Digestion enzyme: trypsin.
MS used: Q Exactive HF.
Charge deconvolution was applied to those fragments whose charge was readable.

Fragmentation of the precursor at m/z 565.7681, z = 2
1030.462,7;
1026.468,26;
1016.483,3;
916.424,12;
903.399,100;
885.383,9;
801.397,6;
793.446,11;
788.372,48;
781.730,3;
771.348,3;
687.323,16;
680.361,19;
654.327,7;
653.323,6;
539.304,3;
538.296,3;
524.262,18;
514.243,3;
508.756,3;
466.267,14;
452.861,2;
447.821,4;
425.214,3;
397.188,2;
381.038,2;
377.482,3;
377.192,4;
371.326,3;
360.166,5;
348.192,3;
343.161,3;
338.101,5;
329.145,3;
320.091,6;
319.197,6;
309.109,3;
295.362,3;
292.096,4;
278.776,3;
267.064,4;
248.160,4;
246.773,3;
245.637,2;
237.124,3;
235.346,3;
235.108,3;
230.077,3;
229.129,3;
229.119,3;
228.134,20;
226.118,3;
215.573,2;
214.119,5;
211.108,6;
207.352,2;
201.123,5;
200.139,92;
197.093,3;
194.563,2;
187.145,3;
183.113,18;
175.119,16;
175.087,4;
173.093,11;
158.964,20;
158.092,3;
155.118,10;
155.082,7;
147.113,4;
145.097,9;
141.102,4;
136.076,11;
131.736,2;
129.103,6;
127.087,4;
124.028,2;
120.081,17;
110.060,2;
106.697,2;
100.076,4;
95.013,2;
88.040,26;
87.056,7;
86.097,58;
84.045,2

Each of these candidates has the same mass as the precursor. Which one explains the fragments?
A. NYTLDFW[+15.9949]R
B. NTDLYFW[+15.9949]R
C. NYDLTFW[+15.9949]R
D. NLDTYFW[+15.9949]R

Option D: NLDTYFW[+15.9949]R. The matched b and y ions number 4 for A, 5 for B, 4 for C and 9 for D.

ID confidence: 90%
Assigned peaks: 86.097 imm. L/I, 87.056 a1, 88.040 imm. D, 120.081 imm. F, 136.076 imm. Y, 158.092 y1-NH3, 175.119 y1, 200.139 a2, 201.123 int. LD-CO, 211.108 b2-NH3, 228.134 b2, 229.119 int. LD, 343.161 b3, 360.166 y2-NH3, 377.192 y2, 524.262 y3, 687.323 y4, 771.348 y5-NH3, 788.372 y5, 885.383 y6-H2O, 903.399 y6, 1016.483 y7